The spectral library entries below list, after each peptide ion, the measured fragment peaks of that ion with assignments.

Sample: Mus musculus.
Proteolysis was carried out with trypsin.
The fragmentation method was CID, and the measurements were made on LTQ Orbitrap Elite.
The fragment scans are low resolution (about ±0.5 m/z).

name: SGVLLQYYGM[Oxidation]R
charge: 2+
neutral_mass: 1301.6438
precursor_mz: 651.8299
mz: [244.3,379.3,705.5,833.6,470.6,761.7,442.5,199.3,834.8,315.4,357.3,706.4,947.7,542.4,543.5,452.4,425.5,598.6,281.4,946.8,329.4,762.7,304.2,816.8,580.6,339.4,213.1,245.3,1059.8,769.7,471.6,203.2,748.1,1042.8,312.3,908.7,581.4,487.4,270.2,635.6,668.4,242.2,524.5,924.6,322.2,464.4,797.7,253.3,355.5,399.4,743.4,560.6,794.7,240.3,426.2,389.2,340.5,221.3,198.2,624.4,437.5,440.4,592.6,698.5,671.5,227.4,744.5,523.1,896.6,664.9,601.5,318.5,336.4,468.6,237.2,380.5,795.7,631.6,882.7,443.5,634.6,906.7,617.5,583.6,603.5,393.4,292.3,216.1,605.6,472.2,538.6,395.3,381.5,546.2,497.0,597.7,531.5,623.5,781.7,402.5]
intensity: [100,98,96,92,67,64,57,53,41,37,36,35,34,34,31,28,28,27,26,23,21,21,20,19,19,19,19,19,19,18,15,14,14,14,13,13,13,13,13,12,11,11,11,10,10,10,10,10,10,10,9,9,9,9,9,9,9,8,8,8,8,7,7,7,7,7,7,7,6,6,6,6,6,6,6,6,6,6,6,6,6,6,6,6,6,5,5,5,5,5,5,5,5,5,5,5,5,4,4,4]
assignment: ["b3","y3","y5","y6","b5","b7",null,null,null,null,"b4","y5 isotope",null,"y4",null,"b5-H2O",null,"b6",null,"y7","a4","b7 isotope",null,null,"b6-H2O","b4-H2O",null,null,"y8",null,"b5 isotope",null,null,null,null,null,null,null,null,null,null,null,"y4-H2O","b8","y2",null,null,null,null,null,null,null,null,null,null,null,null,null,null,null,null,null,null,null,null,null,null,null,null,null,null,null,null,null,null,null,null,null,null,null,null,"b8-H2O",null,null,null,null,null,null,null,null,null,null,null,null,null,null,null,null,null,null]
Confidence: almost certain, 99%

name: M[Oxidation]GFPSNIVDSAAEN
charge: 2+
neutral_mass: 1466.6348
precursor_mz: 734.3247
mz: [244.1,352.2,763.8,716.6,698.5,213.1,234.9,475.4,862.7,491.6,294.2,242.1,705.3,236.2,328.5,246.3,238.3,398.4,543.3,443.4,563.6,243.2,363.0,476.6,327.2,472.5,528.1,1135.6,407.5,715.6,217.3,325.5,440.3,269.0,746.3,655.2,594.5,465.3,408.3,240.3,689.3,694.5,946.0,708.6,215.0,552.6,706.1,474.3,333.2,619.8,267.3,1003.8,421.4,707.2,1328.0,415.5,273.4,975.7,268.2,614.5,708.0,310.4,411.2,621.4,874.7,308.5,279.3,206.9,616.4,1016.8,211.1,428.6,292.3,691.8,1206.9,404.2,852.7,233.1,280.3,323.3,488.5,626.5,471.4,883.6,490.7,500.3,549.5,455.4,546.4,299.1,281.2,1335.8,484.4,629.6,819.5,391.3,861.8,920.9,525.2,818.9]
intensity: [100,91,75,73,57,57,49,49,46,45,42,41,41,40,40,39,38,37,33,32,32,31,31,31,31,31,30,30,30,30,29,29,29,28,28,28,28,27,27,27,27,26,26,26,25,25,25,24,24,24,23,23,23,23,23,22,22,22,21,21,21,21,21,21,20,20,20,20,20,20,20,20,20,19,19,19,18,18,17,17,17,17,17,17,17,17,17,17,17,17,17,16,16,16,16,16,16,15,15,15]
assignment: [null,"b3",null,null,null,null,null,null,"b8","y5",null,null,"y7",null,null,null,null,null,null,null,null,null,null,null,null,null,null,"b11",null,null,null,null,null,null,null,null,null,null,null,null,null,null,null,null,null,null,"y7 isotope",null,"y3",null,null,null,"a4",null,null,null,null,null,null,null,null,null,null,null,null,null,null,null,null,null,null,null,null,null,"b12","y4",null,null,null,null,null,null,null,null,null,null,null,null,null,null,null,"b13",null,null,null,null,null,null,null,null]
Confidence: almost certain, 99%